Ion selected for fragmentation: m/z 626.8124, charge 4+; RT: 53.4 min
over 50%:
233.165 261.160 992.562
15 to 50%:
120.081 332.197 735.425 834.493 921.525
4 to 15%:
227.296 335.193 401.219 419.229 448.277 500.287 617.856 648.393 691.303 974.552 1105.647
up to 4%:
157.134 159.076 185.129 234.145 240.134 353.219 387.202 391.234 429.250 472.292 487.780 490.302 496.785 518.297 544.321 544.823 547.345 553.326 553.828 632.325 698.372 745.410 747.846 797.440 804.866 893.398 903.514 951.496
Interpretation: DELLRHDSGDQDINVVSTYISK
Match confidence: 90%
PTMs: none
Calculated mass: 2503.2191 Da
Species: Homo sapiens
Peaks accounted for: 234.145 y2+; 691.303 b12++; 698.372 y6+; 747.846 b13++; 797.440 y7+; 804.866 b14++
Probable second peptide in the scan: FLASVSTVLTSK [z=2] - 261.160 b2+; 332.197 b3+; 335.193 y3+; 419.229 b4+; 448.277 y4+; 518.297 b5+; 547.345 y5+; 648.393 y6+; 735.425 y7+; 834.493 y8+; 921.525 y9+; 992.562 y10+; 1105.647 y11+

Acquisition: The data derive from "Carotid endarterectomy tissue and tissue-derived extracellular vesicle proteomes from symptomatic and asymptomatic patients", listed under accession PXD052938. The origin of the sample is Homo sapiens. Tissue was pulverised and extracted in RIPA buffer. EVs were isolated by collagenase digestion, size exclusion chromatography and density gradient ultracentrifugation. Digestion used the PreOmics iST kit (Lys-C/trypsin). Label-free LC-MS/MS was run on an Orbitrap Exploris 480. Protein digestion was performed with trypsin. The mass spectrometer used was Orbitrap Exploris 480, with HCD as the fragmentation method.